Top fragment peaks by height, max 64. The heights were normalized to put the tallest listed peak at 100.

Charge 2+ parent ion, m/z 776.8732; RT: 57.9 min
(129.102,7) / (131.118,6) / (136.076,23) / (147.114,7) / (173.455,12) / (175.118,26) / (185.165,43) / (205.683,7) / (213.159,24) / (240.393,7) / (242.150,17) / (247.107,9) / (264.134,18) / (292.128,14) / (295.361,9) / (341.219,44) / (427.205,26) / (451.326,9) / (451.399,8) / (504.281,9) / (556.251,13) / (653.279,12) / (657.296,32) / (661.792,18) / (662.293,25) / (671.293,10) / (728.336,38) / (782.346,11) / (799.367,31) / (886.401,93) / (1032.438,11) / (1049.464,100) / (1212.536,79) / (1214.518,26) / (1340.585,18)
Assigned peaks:
- 175.12: y1 +R
- 427.21: y3 +HD
- 556.25: y4 +E
- 657.30: y5 +T
- 728.34: y6 +A
- 799.37: y7 +A
- 886.40: y8 +S
- 1049.46: y9 +Y
- 1212.54: y10 +Y
- 1340.59: y11 +Q
- 213.16: b2 +VL
- 341.22: b3 +Q
- 504.28: b4 +Y
- 782.35: y7-NH3
- 1032.44: y9-NH3
- 661.79: y11-H2O 2+
- 662.29: y11-NH3 2+
- 185.17: a2
- 242.15: int LQ
- 264.13: int QY-CO
- 292.13: int QY
- 136.08: imm(Y)
Peptide call: VLQYYSAATEHDR [very strong]
Elemental formula: C68H101N19O23
Mass error: +0.0 ppm
Matched intensity: 85%
Cleavages seen: 10 of 12
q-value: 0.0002
Taxon: Homo sapiens

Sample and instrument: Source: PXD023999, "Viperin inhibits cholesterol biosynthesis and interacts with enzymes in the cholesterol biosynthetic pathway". The sample is from Homo sapiens. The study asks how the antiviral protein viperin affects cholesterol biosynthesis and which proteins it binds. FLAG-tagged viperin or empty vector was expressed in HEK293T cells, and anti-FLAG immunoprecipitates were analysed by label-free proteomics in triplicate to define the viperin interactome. The sample: strain: HEK293T; material: cells; genotype: 3x-FLAG-viperin overexpression; treatment: anti-FLAG pull-down; extract: anti-FLAG immunoprecipitation. Proteins were subjected to digestion with trypsin. Acquisition details: instrument Orbitrap Fusion, fragmentation HCD.